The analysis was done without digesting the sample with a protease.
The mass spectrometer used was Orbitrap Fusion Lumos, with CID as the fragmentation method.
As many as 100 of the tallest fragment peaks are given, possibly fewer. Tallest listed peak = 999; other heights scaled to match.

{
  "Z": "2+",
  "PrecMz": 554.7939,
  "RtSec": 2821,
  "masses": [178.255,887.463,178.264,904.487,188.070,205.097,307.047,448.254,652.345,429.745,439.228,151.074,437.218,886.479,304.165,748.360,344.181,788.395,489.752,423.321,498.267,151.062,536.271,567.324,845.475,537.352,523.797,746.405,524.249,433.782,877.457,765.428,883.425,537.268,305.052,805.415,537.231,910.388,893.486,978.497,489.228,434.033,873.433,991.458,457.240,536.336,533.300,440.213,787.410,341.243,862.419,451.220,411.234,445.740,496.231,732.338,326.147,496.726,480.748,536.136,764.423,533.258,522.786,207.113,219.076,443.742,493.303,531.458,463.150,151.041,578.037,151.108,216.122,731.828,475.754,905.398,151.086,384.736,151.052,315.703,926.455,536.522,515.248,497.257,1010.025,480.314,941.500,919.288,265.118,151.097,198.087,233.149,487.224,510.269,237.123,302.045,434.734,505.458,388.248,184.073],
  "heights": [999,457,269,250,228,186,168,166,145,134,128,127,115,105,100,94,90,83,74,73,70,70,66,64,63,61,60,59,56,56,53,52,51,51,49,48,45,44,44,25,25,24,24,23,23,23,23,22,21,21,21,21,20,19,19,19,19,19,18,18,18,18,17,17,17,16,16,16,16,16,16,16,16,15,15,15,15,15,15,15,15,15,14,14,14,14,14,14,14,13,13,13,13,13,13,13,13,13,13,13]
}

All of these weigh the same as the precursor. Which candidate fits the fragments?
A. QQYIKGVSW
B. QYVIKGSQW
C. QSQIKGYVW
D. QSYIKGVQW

Answer: C, QSQIKGYVW. Matched b and y ion counts: 2 for A, 2 for B, 9 for C and 3 for D.

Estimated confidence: 99%
Interpreted peaks: y1 +W (205.097); y2 +V (304.165); y4 +GY (524.249); y5 +K (652.345); y6 +I (765.428); y7 +Q (893.486); b4 (457.240); b7 +KGY (805.415); b8 +V (904.487); b2-18 (198.087); b3-18 (326.147); b4-18 (439.228); b4-17 (440.213); b5-18 (567.324); b7-18 (787.410); b7-17 (788.395); b8-18 (886.479); b8-17 (887.463); b8-18^2 (443.742); int(KGYV) (448.254)